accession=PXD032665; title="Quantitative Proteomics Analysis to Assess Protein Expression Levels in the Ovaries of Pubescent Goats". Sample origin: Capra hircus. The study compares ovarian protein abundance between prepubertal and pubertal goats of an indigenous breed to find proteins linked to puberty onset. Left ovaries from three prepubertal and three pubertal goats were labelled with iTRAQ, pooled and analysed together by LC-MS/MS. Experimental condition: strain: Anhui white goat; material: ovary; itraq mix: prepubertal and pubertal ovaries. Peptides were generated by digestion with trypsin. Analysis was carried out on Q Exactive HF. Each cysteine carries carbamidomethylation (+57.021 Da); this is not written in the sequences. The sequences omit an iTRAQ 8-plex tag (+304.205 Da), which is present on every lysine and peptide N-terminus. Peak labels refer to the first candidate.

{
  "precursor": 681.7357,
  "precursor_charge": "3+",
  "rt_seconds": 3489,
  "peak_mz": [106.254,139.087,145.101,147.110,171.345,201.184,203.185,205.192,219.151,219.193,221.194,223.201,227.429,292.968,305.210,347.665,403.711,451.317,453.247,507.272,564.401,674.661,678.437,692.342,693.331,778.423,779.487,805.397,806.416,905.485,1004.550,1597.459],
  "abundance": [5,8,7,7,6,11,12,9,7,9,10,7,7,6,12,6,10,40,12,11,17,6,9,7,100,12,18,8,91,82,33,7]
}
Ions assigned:
m/z 451.32: y1+
m/z 564.40: y2+
m/z 678.44: y3+
m/z 779.49: y4+
m/z 507.27: b2+
m/z 693.33: b4+
m/z 806.42: b5+
m/z 905.49: b6+
m/z 1004.55: b7+
m/z 778.42: a5+
m/z 305.21: cleaved tag
Suggested sequence: SDADLVVFLTNLK 99%
Mods: only the fixed ones | Calculated monoisotopic mass: 2042.1873 Da | Error: -1.0 ppm | Explained intensity: 72% | Bond coverage: 9 of 12 | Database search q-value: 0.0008 | Order not shown by the fragments: S1-D2, A3-D4, F8-L9